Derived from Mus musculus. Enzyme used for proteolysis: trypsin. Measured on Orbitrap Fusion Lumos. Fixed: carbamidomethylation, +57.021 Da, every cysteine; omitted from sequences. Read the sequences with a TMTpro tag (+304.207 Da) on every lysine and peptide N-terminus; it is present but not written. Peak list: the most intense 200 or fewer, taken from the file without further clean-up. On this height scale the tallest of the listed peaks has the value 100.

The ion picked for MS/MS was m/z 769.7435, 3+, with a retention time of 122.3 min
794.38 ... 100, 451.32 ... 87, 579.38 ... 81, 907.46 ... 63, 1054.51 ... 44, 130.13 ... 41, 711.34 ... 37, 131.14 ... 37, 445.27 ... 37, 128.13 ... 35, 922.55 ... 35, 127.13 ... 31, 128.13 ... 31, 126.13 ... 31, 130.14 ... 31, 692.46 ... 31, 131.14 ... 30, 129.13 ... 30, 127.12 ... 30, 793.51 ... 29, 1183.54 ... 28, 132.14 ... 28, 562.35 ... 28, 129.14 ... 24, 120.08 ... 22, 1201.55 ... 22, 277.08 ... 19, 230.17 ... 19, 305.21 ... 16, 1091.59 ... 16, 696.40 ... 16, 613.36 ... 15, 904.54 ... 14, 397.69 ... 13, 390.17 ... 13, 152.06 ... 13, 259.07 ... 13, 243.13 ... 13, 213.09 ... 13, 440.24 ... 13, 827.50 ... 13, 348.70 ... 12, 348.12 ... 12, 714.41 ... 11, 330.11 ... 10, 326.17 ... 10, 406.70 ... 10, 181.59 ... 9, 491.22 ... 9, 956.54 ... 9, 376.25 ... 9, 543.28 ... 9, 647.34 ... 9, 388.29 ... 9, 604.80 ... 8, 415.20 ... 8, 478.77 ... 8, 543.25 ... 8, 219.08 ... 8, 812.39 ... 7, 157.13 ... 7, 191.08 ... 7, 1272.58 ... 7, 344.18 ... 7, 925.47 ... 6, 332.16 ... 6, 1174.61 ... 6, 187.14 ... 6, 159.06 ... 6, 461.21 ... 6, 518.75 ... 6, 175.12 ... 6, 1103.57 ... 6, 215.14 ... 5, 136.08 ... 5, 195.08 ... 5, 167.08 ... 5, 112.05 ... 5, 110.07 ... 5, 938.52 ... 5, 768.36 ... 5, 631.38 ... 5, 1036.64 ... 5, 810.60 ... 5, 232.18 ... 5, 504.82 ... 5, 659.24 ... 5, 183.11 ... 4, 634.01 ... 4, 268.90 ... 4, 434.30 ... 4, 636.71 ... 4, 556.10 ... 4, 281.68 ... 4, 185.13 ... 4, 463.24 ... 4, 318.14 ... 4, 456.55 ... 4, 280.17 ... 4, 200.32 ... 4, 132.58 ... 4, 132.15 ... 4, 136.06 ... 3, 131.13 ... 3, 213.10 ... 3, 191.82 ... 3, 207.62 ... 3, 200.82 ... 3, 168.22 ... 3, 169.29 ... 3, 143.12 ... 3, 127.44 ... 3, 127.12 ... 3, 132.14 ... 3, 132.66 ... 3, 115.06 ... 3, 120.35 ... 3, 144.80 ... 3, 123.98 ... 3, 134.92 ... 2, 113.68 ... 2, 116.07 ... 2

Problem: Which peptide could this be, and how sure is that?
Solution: AS(ph)PATIEM(ox)AIETLQK
Probability correct: 99%

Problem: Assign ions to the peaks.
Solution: 126.13: tag reporter; 127.12: tag reporter; 127.12: tag reporter; 127.13: tag reporter; 128.13: tag reporter; 128.13: tag reporter; 129.13: tag reporter; 129.14: tag reporter; 130.13: tag reporter; 130.14: tag reporter; 131.13: tag reporter; 131.14: tag reporter; 131.14: tag reporter; 132.14: tag reporter; 132.14: tag reporter; 132.15: tag reporter; 157.13: AI-CO internal; 185.13: AI internal; 187.14: TI-CO internal; 191.08: M(ox)A-CO internal; 215.14: TI internal; 219.08: M(ox)A internal; 243.13: IE internal; 259.07: EM(ox)-H2O internal; 277.08: EM(ox) internal; 281.68: y2-NH3++; 305.21: whole tag; 326.17: TIE-H2O internal; 330.11: EM(ox)A-H2O internal; 332.16: M(ox)AI internal; 344.18: TIE internal; 348.12: EM(ox)A internal; 376.25: b1; 390.17: IEM(ox) internal; 434.30: y1-NH3; 445.27: b2-H3PO4; 451.32: y1; 461.21: IEM(ox)A internal; 491.22: TIEM(ox) internal; 543.25: b2; 562.35: y2-NH3; 579.38: y2; 613.36: b4-H3PO4; 692.46: y3; 711.34: b4; 714.41: b5-H3PO4; 793.51: y4; 794.38: b5-H2O; 812.39: b5; 827.50: b6-H3PO4; 904.54: y5-H2O; 907.46: b6-H2O; 922.55: y5; 925.47: b6; 956.54: b7-H3PO4; 1054.51: b7; 1103.57: b8-H3PO4; 1174.61: b9-H3PO4; 1183.54: b8-H2O; 1201.55: b8; 1272.58: b9

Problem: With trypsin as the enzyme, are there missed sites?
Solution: No missed sites.